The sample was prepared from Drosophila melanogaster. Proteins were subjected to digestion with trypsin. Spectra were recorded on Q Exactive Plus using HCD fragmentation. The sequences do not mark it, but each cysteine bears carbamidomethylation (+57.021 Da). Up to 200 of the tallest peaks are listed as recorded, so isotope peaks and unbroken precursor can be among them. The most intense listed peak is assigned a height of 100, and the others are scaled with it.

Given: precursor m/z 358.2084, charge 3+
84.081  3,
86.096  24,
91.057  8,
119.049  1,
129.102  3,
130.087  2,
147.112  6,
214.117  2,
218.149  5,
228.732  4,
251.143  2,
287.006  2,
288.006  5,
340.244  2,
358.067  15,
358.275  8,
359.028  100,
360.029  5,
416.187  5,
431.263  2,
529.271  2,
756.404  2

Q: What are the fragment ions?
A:
m/z 147.112: y1 +K
m/z 218.149: y2 +A
m/z 431.263: y4 +NV
m/z 416.187: b4
m/z 529.271: b5 +L
m/z 756.404: b7 +IN
m/z 129.102: y1-H2O
m/z 130.087: y1-NH3
m/z 214.117: internal NV
m/z 84.081: immonium K-NH3
m/z 86.096: immonium L/I

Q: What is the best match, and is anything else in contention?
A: SGRDLINVAK
Reliability: 99%
Runners-up: nothing close

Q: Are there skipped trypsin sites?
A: The chain stayed uncut after R3, which makes 1.